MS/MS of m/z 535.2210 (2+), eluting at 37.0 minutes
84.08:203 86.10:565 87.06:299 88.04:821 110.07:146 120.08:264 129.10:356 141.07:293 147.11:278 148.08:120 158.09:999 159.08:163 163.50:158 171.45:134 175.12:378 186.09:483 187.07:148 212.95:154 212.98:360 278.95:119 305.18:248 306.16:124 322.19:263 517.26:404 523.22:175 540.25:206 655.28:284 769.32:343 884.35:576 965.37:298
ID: NADNDW(+31.99)FR
Certainty: strong, 90%
Backbone bonds with an ion: 6 of 7 | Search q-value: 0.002 | From protein: Ubiquitin-fold modifier-conjugating enzyme 1 (UFC1, Q5E953) | Neutral mass: 1068.427 Da | Residues whose order the peaks leave open: N1-A2
Interpreted peaks:
158.09,a(2)
88.04,Imm-D
884.35,y(6)
186.09,b(2)
175.12,y(1)
769.32,y(5)
87.06,a(1)
655.28,y(4)
120.08,Imm-F
322.19,y(2)
540.25,y(3)
523.22,y(3)-NH3
159.08,int AD-CO
187.07,int AD

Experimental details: Organism of origin: Bos taurus. Experimental condition: strain: German Holstein; material: kidney cortex and medulla; medium: total mixed ration, 15% crude protein. Protease used: trypsin. Acquisition was done on Q Exactive HF.